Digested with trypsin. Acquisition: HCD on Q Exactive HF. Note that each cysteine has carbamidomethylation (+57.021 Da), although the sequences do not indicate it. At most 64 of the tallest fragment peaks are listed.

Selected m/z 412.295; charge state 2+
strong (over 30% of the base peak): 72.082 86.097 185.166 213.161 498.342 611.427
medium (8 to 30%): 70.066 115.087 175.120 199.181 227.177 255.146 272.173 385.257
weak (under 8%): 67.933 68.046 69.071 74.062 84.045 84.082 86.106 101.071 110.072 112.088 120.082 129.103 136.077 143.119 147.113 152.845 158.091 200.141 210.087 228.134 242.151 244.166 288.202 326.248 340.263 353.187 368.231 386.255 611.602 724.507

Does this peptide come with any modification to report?
No modification to report.

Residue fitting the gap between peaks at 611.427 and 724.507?
Gap: 113.080 | Match: leucine or isoleucine (L/I) | Residue mass: 113.084

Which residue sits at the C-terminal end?
That is arginine (R).

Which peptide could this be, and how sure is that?
VILILPR - high; alternatively VLLLLPR - very low

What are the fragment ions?
175.120 is y1; 272.173 is y2; 385.257 is y3; 498.342 is y4; 611.427 is y5; 724.507 is y6; 213.161 is b2; 326.248 is b3; 158.091 is y1-NH3; 255.146 is y2-NH3; 368.231 is y3-NH3; 185.166 is a2; 199.181 is internal-IL-CO; 227.177 is internal-IL; 340.263 is internal-ILI; 70.066 is imm(P); 72.082 is imm(V); 86.097 is imm(L/I); 112.088 is imm(R-NH3)

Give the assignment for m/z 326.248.
Identity of m/z 326.248: b3 - the first 3 residues (VIL), charge 1+.

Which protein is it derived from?
Acyl-coenzyme A synthetase ACSM3, mitochondrial (ACSM3, Q53FZ2), residues 123 to 129 (shared; other genes: 2).

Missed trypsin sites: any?
No.